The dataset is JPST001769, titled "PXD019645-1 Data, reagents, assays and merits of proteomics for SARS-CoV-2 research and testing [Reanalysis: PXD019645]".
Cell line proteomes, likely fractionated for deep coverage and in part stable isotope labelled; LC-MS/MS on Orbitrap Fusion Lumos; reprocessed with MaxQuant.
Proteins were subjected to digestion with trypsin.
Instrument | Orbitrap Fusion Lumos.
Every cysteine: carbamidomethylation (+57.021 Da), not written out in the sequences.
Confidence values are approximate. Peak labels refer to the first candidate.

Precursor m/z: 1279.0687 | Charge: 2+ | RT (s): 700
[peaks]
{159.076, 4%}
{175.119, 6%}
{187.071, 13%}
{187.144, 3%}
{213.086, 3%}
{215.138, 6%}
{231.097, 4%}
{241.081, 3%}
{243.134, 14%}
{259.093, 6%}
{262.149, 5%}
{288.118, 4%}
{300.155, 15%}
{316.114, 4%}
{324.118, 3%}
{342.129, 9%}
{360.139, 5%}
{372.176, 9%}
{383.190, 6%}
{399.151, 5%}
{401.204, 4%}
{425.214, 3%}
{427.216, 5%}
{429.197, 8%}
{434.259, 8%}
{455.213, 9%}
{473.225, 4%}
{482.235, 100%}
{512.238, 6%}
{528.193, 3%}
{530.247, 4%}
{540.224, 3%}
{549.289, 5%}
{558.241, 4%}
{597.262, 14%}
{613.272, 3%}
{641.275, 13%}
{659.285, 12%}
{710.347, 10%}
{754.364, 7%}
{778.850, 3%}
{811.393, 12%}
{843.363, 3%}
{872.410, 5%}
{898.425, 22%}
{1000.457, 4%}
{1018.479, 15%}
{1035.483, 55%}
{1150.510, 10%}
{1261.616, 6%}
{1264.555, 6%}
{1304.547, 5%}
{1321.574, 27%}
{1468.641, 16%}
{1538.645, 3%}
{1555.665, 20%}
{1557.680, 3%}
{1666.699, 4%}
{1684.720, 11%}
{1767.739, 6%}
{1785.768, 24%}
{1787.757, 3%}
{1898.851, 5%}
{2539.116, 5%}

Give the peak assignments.
175.119 is y_1, 262.149 is y_2, 425.214 is y_3, 482.235 is y_4, 597.262 is y_5, 710.347 is y_6, 811.393 is y_7, 898.425 is y_8, 1035.483 is y_9, 1150.510 is y_10, 1264.555 is y_11, 1321.574 is y_12, 1468.641 is y_13, 1555.665 is y_14, 1684.720 is y_15, 1785.768 is y_16, 1898.851 is y_17, 1000.457 is y_18++, 187.071 is b_2, 300.155 is b_3, 429.197 is b_4, 558.241 is b_5, 659.285 is b_6, 1304.547 is y_12-NH3, 1538.645 is y_14-NH3, 1666.699 is y_15-H2O, 1767.739 is y_16-H2O, 540.224 is b_5-H2O, 641.275 is b_6-H2O, 754.364 is b_7-H2O, 159.076 is a_2, 401.204 is a_4, 530.247 is a_5, 187.144 is int(TI-CO), 213.086 is int(ET-H2O), 215.138 is int(TI), 231.097 is int(ET), 241.081 is int(EE-H2O), 243.134 is int(EI), 259.093 is int(EE), 342.129 is int(EET-H2O), 360.139 is int(EET), 372.176 is int(EIE), 473.225 is int(IEET)

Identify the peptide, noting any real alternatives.
1. GEIEETITESFGNDHSTLDGYSR	secure, 99%